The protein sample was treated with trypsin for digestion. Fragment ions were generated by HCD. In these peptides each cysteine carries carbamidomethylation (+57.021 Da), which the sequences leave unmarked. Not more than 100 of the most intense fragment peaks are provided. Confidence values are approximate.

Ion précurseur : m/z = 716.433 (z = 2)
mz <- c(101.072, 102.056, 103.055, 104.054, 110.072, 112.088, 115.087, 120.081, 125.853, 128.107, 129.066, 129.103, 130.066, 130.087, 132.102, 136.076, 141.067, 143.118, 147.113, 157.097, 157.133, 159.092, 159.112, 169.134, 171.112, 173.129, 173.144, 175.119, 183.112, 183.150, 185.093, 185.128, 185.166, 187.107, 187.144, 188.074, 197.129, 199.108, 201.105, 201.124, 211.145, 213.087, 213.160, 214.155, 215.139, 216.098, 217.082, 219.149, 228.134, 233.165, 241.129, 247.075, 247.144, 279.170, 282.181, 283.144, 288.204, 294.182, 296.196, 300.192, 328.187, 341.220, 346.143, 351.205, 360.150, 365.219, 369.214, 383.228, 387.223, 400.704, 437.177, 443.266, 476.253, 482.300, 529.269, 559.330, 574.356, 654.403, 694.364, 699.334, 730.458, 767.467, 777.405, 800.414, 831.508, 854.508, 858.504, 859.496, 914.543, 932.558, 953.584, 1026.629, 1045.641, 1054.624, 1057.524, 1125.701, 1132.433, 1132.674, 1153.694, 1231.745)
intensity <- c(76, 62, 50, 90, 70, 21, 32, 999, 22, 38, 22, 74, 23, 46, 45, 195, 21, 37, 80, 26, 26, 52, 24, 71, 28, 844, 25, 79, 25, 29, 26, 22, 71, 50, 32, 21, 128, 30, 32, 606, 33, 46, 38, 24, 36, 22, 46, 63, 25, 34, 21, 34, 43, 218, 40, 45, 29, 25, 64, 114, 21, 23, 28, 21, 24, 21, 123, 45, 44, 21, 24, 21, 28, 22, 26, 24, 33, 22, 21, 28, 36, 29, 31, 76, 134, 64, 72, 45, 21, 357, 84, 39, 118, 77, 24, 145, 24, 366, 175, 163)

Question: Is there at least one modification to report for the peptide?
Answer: Negative.

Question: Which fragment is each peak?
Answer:
y1: 132.102
y2: 279.170
y5: 574.356
y6: 730.458
y7: 831.508
y8: 932.558
y9: 1045.641
y10: 1132.674
y11: 1231.745
b2: 201.124
b3: 300.192
b4: 387.223
b8: 858.504
b10: 1054.624
b11: 1153.694
y8-H2O: 914.543
b2-H2O: 183.112
b3-H2O: 282.181
b4-H2O: 369.214
b5-H2O: 482.300
a2: 173.129
a10: 1026.629
a11: 1125.701
int. VS-CO: 159.112
int. PV-CO: 169.134
int. IV-CO: 185.166
int. VS: 187.107
int. LT-CO: 187.144
int. PV: 197.129
int. IV: 213.160
int. LT: 215.139
int. VF-CO: 219.149
int. VF: 247.144
int. PVV: 296.196
int. PVVF: 443.266
R-NH3 immonium: 112.088
F immonium: 120.081

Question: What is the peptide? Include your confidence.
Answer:
- SIVSLTTRPVVFL (secure)

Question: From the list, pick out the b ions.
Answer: b2, b3, b4, b8, b10 and b11.

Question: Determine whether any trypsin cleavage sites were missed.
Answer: There are none.

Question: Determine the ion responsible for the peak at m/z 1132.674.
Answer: At m/z 1132.674 the ion is y10, which denotes the last 10 residues (SLTTRPVVFL), charge 1+.

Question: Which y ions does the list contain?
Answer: y1, y2, y5, y6, y7, y8, y9, y10 and y11.